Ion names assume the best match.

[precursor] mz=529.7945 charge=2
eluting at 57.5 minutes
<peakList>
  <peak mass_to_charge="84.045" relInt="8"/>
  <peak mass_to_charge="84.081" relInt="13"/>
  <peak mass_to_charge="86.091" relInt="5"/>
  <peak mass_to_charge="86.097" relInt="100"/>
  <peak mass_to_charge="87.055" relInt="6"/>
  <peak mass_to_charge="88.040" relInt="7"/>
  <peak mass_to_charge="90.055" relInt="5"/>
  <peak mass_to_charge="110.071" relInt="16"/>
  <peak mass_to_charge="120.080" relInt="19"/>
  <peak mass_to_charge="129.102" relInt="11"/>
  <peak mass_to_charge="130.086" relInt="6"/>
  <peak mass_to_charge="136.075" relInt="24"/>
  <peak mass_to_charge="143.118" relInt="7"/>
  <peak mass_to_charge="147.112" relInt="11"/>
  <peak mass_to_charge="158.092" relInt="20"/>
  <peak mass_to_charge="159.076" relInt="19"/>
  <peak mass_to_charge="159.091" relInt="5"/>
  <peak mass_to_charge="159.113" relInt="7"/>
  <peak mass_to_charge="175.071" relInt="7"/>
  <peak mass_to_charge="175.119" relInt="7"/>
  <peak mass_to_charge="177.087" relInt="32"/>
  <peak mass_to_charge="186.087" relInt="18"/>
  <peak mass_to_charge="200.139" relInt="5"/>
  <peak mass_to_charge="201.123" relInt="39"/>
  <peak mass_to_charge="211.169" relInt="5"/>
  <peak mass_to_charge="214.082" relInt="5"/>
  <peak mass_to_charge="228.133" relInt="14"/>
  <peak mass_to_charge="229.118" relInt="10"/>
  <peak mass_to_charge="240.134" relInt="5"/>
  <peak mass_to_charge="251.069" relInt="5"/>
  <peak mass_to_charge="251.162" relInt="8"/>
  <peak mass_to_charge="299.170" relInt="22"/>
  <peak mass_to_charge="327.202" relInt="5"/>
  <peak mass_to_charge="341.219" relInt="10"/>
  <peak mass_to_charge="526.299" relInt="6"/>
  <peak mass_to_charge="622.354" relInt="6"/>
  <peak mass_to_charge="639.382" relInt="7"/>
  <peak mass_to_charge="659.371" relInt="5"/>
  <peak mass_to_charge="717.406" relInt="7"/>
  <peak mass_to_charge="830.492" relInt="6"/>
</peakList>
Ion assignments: 86.097 -> Imm-L/I, 87.055 -> a1, 90.055 -> y1, 158.092 -> a2, 159.076 -> y2-H2O, 175.071 -> internal SS, 177.087 -> y2, 186.087 -> b2, 200.139 -> internal LN-CO, 228.133 -> internal LN, 299.170 -> b3, 327.202 -> internal NLV, 341.219 -> internal LLN, 526.299 -> b5, 622.354 -> b6-NH3, 639.382 -> b6
Peptide: NALLNLVGSSA
Confidence: 0.99
Close rivals: none in contention
Modifications: none | Theoretical neutral mass: 1057.5768 Da | Precursor error: -2.2 ppm | Share of listed intensity explained: 54% | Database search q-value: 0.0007 | Order not fixed by the main ion series: N1-A2, L4-N5, V7-S9

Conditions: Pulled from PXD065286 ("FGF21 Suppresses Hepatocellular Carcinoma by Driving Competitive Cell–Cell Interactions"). The sample was taken from Canis lupus familiaris. Experimental condition: strain: MDCK; material: cells; genotype: FLAG-tagged ASK1 stable expression with tetracycline-inducible Scrib shRNA; extract: biotin switch, anti-FLAG immunoprecipitation of ASK1, trypsin digest. Digest: trypsin. What were the spectra measured on? Q Exactive.